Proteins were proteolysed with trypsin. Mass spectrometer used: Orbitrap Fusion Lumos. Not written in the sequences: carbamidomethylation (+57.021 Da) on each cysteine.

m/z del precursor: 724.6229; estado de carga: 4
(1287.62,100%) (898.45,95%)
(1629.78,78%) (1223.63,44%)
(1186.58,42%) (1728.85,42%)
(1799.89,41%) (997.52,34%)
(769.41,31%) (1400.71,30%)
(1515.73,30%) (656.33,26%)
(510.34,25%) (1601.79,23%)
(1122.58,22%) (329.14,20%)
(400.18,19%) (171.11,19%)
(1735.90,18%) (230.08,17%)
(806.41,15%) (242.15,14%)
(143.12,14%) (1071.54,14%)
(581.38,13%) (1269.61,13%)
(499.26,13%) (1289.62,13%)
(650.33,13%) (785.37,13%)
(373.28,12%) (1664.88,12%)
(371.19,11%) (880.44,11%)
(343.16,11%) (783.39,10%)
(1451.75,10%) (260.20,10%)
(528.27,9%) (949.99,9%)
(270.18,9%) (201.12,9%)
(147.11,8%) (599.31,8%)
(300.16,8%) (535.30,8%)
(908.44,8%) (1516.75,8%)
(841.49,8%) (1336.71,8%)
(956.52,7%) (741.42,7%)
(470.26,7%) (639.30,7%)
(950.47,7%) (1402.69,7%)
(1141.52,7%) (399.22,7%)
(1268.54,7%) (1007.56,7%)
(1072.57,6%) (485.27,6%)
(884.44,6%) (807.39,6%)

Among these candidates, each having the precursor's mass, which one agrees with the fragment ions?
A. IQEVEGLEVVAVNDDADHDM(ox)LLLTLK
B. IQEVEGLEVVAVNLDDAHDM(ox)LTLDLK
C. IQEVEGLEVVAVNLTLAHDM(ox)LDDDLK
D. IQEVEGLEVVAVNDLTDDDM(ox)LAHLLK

D

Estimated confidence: confident
Matched peaks: 143.12 GL-CO internal; 147.11 y1+; 171.11 GL internal; 230.08 ND internal; 242.15 b2+; 260.20 y2+; 270.18 VVA internal; 300.16 EGL internal; 329.14 VND internal; 343.16 NDL internal; 371.19 b3+; 373.28 y3+; 399.22 VEGL internal; 400.18 AVND internal; 470.26 b4+; 510.34 y4+; 581.38 y5+; 599.31 b5+; 639.30 b6-NH3+; 656.33 b6+; 741.42 a7+; 769.41 b7+; 841.49 y7+; 880.44 b8-H2O+; 898.45 b8+; 949.99 y17++; 956.52 y8+; 997.52 b9+; 1007.56 y9-CH4SO+; 1071.54 y9+; 1122.58 y10-CH4SO+; 1186.58 y10+; 1223.63 y11-CH4SO+; 1269.61 y11-H2O+; 1287.62 y11+; 1336.71 y12-CH4SO+; 1400.71 y12+; 1451.75 y13-CH4SO+; 1515.73 y13+; 1629.78 y14+; 1728.85 y15+; 1799.89 y16+